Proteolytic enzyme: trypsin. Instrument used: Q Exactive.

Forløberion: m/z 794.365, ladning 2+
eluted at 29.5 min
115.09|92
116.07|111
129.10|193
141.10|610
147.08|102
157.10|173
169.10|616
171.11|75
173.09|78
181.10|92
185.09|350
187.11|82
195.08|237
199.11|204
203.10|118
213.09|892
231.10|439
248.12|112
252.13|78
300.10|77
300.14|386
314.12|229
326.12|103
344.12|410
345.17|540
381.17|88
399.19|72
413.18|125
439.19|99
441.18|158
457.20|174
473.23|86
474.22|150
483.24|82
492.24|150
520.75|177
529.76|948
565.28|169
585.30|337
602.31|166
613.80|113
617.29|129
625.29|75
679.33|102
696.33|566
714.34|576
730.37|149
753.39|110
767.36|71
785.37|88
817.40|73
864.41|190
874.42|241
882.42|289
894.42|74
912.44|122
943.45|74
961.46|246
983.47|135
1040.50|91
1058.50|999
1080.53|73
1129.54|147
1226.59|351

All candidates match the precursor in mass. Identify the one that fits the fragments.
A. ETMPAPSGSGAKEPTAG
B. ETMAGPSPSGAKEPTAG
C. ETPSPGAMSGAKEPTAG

A fits best.

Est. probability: 99%
Fragment ions:
147.08	y2
248.12	y3
345.17	y4
474.22	y5
602.31	y6
730.37	y8
817.40	y9
874.42	y10
961.46	y11
1058.50	y12
529.76	y12²⁺
1129.54	y13
565.28	y13²⁺
1226.59	y14
613.80	y14²⁺
679.33	y15²⁺
231.10	b2
585.30	y6-NH3
943.45	y11-H2O
1040.50	y12-H2O
520.75	y12-H2O²⁺
213.09	b2-H2O
344.12	b3-H2O
441.18	b4-H2O
203.10	a2
785.37	precursor-H2O²⁺
141.10	PA-CO internal
157.10	PS-CO internal
169.10	PA internal
171.11	PT-CO internal
173.09	TA internal
181.10	PT-H2O internal
185.09	PS internal
199.11	PT internal
300.14	MPA internal
399.19	EPTA internal
457.20	PSGSGA internal